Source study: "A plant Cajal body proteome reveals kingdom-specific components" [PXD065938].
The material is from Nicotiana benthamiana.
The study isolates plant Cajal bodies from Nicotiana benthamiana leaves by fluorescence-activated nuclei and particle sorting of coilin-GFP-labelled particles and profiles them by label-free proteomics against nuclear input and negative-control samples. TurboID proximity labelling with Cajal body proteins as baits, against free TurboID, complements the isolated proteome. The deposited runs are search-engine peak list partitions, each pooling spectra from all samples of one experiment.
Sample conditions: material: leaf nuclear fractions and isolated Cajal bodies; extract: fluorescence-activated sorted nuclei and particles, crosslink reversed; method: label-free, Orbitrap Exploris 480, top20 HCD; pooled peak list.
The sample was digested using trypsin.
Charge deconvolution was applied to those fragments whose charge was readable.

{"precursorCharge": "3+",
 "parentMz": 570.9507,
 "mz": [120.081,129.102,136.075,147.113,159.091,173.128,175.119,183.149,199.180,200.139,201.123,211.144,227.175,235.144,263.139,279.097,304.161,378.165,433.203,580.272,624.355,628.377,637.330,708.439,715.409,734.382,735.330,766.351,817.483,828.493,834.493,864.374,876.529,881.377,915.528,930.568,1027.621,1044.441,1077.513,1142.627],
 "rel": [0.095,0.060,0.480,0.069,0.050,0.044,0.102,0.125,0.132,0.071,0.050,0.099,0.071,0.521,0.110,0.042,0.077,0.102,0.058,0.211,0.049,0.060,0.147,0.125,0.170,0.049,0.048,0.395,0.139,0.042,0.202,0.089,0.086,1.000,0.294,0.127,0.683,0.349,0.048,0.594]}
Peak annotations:
147.113	y1
735.330	y6
864.374	y7
637.330	b6
734.382	b7
129.102	y1-H2O
200.139	y2-H2O
201.123	y2-NH3
Proposed sequence: HLASIDPLELC(+57.02)DEAK, probability 90%
Modifications: carbamidomethylation on C11; Formula: C73H119N19O26S; Calculated monoisotopic mass: 1709.8294 Da; Precursor error: +0.5 ppm; Bond coverage: 5 of 14; Order not shown by the fragments: H1-D6, L10-A14